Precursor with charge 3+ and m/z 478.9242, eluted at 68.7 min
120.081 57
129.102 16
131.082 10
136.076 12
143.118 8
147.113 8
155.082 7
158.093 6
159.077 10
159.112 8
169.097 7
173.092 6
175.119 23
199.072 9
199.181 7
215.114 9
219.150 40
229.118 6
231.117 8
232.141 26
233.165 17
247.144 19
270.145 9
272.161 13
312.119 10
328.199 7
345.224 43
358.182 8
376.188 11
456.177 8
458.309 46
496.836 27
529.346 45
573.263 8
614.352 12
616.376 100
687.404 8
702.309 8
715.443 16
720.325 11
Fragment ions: 120.081 [Imm-F]; 131.082 [internal-SA-CO]; 158.093 [y1-NH3]; 159.077 [internal-SA]; 175.119 [y1]; 215.114 [y2-NH3]; 219.150 [a2]; 229.118 [internal-VQ[+0.9840]]; 232.141 [y2]; 247.144 [b2]; 272.161 [internal-SAL]; 328.199 [y3-NH3]; 345.224 [y3]; 376.188 [b3]; 458.309 [y4]; 529.346 [y5]; 573.263 [b6-H2O]; 616.376 [y6]; 702.309 [b7-H2O]; 715.443 [y7]; 720.325 [b7]
Proposed sequence: FVQ[+0.9840]AGSEVSALLGR (firm, 98%)
Error: -0.5 ppm
Cleavages seen: 9 of 13
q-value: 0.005
Measured neutral mass: 1433.751 Da

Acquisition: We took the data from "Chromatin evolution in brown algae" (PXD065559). Sample details: organism: Undaria pinnatifida; medium: Provasoli enriched seawater; extract: acid-extracted histones, in-gel trypsin digest; method: Orbitrap Astral, data-dependent acquisition. Protein cleavage by trypsin. The fragmentation method was HCD.